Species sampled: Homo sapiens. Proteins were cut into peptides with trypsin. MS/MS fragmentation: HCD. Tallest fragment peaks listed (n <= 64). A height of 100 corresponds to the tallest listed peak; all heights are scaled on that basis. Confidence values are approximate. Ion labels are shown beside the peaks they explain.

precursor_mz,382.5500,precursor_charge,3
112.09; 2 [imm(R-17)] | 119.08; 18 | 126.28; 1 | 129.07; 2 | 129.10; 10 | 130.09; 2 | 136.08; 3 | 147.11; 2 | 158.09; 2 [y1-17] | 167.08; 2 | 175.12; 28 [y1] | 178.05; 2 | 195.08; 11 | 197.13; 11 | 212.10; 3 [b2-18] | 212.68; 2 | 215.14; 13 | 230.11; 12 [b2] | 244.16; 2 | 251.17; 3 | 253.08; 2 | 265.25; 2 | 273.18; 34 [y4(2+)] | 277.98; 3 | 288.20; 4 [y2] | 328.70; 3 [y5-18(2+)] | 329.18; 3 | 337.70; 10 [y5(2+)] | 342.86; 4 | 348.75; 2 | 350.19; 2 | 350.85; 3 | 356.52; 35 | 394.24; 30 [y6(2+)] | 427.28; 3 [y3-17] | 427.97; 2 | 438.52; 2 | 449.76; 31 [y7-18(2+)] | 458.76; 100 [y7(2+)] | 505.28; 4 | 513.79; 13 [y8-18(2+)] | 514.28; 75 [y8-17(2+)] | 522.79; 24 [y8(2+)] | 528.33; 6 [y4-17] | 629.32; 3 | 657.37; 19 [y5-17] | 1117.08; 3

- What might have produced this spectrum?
  TQEIETRLR
Confidence: 90%
Not ruled out: none

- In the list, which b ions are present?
  b2.

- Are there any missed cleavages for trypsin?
  Cleavage did not occur after R7; the total is 1.

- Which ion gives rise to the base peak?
  What appears at m/z 458.76 is y7(2+), namely the last 7 residues (EIETRLR), charge 2+.